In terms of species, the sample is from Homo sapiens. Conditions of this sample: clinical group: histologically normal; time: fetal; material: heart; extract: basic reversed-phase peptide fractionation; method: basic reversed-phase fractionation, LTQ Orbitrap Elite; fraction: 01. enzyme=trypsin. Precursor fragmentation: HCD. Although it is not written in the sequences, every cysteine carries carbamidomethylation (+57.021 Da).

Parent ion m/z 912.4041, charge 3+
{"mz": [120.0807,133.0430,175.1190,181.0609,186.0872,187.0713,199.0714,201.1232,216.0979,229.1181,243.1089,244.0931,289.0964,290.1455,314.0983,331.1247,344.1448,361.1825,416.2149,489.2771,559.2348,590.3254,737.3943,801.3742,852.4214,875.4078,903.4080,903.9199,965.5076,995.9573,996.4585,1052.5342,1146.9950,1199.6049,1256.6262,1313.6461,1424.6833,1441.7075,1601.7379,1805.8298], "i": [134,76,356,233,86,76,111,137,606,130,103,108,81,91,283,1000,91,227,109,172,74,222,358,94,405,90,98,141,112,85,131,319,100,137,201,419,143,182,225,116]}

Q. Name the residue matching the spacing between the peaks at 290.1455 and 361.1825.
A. For a gap of 71.0370, the match is alanine (A), with residue mass 71.0371.

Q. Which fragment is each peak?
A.
mz,ion
120.08,F immonium
133.04,C(cam) immonium
175.12,y1+
186.09,internal-GQ
187.07,internal-DA
199.07,b2-NH3+
201.12,internal-SI
216.10,b2+
229.12,internal-DI
243.11,internal-GQG
244.09,internal-QD
289.10,internal-CQ
290.15,y2+
314.10,b3-NH3+
331.12,b3+
344.14,internal-DID
361.18,y3+
416.21,internal-TKAD
489.28,y4+
559.23,b5+
590.33,y5+
737.39,y6+
801.37,y14++
852.42,y7+
965.51,y8+
995.96,y18++
996.46,y18++ M+1
1052.53,y9+
1199.60,y10+
1256.63,y11+
1313.65,y12+
1424.68,y13-NH3+
1441.71,y13+
1601.74,y14+
1805.83,y16+

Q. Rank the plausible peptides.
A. SQDIDADGQGFCQGGFSIDFTKADR
P(correct): 99%

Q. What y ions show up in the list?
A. y1, y2, y3, y4, y5, y6, y7, y8, y9, y10, y11, y12, y13, y14, y16 and y18.

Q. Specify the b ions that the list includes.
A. b2, b3 and b5.

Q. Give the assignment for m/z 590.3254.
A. mz=590.3254; ion=y5+; description=the last 5 residues (TKADR), charge 1+

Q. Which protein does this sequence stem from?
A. Integrin alpha-V (ITGAV, P06756), residues 174 to 198.